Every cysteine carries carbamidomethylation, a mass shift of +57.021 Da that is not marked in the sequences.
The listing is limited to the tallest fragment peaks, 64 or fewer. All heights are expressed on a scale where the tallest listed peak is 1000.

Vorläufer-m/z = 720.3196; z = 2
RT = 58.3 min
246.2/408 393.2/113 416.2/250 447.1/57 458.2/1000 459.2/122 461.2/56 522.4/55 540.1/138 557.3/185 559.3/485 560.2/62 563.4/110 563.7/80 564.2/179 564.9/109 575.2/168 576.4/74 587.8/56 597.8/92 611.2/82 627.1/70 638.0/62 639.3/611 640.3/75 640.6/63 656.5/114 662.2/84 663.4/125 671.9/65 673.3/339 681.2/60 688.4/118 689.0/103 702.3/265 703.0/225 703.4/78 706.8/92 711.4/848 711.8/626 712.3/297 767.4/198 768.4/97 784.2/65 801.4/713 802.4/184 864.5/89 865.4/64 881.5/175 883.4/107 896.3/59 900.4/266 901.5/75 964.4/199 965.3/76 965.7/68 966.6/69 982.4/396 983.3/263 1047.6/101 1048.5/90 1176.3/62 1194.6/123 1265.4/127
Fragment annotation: 246.2: y2+, 393.2: b4+, 458.2: y4+, 459.2: y4+ isotope, 540.1: b5+, 559.3: y5+, 560.2: y5+ isotope, 597.8: y10++, 639.3: b6+, 640.3: b6+ isotope, 663.4: y11++, 673.3: y6+, 711.4: parent-H2O++, 767.4: b7+, 768.4: b7+ isotope, 801.4: y7+, 802.4: y7+ isotope, 881.5: b8+, 883.4: y8-NH3+, 900.4: y8+, 901.5: y8+ isotope, 964.4: b9-H2O+, 965.3: b9-H2O+ isotope, 982.4: b9+, 983.3: b9+ isotope, 1047.6: y9+, 1194.6: y10+, 1265.4: b12+
Possible sequences: {"GGMM[Oxidation]FVQNTPDAR": "75%", "GGM[Oxidation]MFVQNTPDAR": "25%"}
Protein's organism: Prymnesium parvum
Observed mass: 1438.625 Da

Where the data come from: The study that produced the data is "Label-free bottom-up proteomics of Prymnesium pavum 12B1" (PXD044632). The sample analysed here came from Prymnesium parvum. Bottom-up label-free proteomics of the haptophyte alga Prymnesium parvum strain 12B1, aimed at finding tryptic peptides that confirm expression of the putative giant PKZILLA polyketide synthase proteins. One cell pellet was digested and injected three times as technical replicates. Recorded for this sample: strain: 12B1; material: lyophilized cell pellet; extract: tryptic peptides (urea/SDS lysate). Enzyme: trypsin. The fragmentation method was CID, and the measurements were made on Orbitrap Fusion. Fragment m/z values are accurate only to about 0.5.